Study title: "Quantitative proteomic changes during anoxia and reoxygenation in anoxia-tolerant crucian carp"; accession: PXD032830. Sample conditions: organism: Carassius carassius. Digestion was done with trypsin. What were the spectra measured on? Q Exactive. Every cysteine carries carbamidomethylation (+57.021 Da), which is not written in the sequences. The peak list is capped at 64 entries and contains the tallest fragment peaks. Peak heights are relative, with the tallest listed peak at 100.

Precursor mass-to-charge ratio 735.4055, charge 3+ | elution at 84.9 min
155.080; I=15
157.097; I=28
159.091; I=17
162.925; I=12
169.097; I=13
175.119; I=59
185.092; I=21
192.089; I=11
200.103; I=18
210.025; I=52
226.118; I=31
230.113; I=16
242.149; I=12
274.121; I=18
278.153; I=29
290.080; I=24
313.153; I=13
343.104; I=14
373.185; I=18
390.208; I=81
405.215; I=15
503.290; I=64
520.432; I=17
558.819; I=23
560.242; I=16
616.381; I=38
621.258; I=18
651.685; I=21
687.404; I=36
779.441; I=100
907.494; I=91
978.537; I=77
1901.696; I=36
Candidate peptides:
  KVTITGSPAATQAAQYLISQR, 0.90
Theoretical neutral mass: 2203.1961 Da
Precursor error: -0.6 ppm
Backbone bonds with an ion: 8 of 20
Observed mass: 2203.195 Da
Order not fixed by the main ion series: K1-S7, P8-A13, S19-Q20
Ion assignments:
155.080; I=15 ?
157.097; I=28 int(SP-CO)
159.091; I=17 ?
162.925; I=12 ?
169.097; I=13 int(PA)
175.119; I=59 y(1)
185.092; I=21 int(SP)
192.089; I=11 ?
200.103; I=18 int(QA)
210.025; I=52 ?
226.118; I=31 ?
230.113; I=16 int(TQ)
242.149; I=12 ?
274.121; I=18 ?
278.153; I=29 ?
290.080; I=24 ?
313.153; I=13 ?
343.104; I=14 ?
373.185; I=18 y(3)-NH3
390.208; I=81 y(3)
405.215; I=15 int(QYL)
503.290; I=64 y(4)
520.432; I=17 ?
558.819; I=23 ?
560.242; I=16 ?
616.381; I=38 y(5)
621.258; I=18 ?
651.685; I=21 ?
687.404; I=36 b(7)
779.441; I=100 y(6)
907.494; I=91 y(7)
978.537; I=77 y(8)
1901.696; I=36 ?